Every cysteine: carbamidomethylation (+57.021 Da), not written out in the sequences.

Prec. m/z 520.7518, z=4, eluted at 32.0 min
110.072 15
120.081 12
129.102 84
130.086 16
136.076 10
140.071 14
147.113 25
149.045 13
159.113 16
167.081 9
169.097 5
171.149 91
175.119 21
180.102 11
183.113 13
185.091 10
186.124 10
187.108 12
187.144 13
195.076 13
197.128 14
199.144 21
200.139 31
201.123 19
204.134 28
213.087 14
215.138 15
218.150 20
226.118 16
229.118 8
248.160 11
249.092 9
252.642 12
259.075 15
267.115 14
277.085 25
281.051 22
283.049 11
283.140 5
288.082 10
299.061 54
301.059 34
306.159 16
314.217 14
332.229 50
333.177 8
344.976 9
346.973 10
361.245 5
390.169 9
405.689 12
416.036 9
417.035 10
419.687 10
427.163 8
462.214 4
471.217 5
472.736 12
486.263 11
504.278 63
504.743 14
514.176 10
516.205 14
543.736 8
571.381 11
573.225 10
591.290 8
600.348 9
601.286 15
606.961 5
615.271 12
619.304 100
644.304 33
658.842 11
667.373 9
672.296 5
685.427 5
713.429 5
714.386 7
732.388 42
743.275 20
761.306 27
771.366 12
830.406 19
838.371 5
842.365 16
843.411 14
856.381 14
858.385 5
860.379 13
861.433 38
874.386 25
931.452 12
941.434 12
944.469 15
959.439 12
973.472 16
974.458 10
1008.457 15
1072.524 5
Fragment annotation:
* 129.102 = y1-H2O
* 130.086 = y1-NH3
* 147.113 = y1
* 171.149 = a2
* 186.124 = y2-H2O
* 187.108 = y2-NH3
* 199.144 = b2
* 204.134 = y2
* 252.642 = y5²⁺
* 288.082 = int(DDG)
* 314.217 = y3-H2O
* 332.229 = y3
* 390.169 = int(LM[+15.9949]E)
* 471.217 = b9-H2O²⁺
* 472.736 = y9-CH4SO²⁺
* 486.263 = y5-H2O
* 504.278 = y5
* 504.743 = y9²⁺
* 516.205 = int(ERDD)
* 601.286 = y6-H2O
* 619.304 = y6
* 714.386 = y7-H2O
* 732.388 = y7
* 771.366 = b7
* 830.406 = a8
* 843.411 = y8-H2O
* 858.385 = b8
* 861.433 = y8
* 931.452 = a9
* 941.434 = y17²⁺
* 944.469 = y9-CH4SO
* 959.439 = b9
* 1008.457 = y9
* 1072.524 = b10
Shortlist:
- VVERDDGSTLM[+15.9949]EIDGDKGK (prob. 0.99)
Modifications: oxidation on M11
Elemental formula: C84H142N24O35S
Matched intensity: 48%
Protein match: Actin-like protein 6A (ACTL6A, O96019)
Position in protein: 44-62
Species: Homo sapiens
Precursor neutral mass: 2078.978 Da

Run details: The biological source of the sample is Homo sapiens. Frag. method: HCD.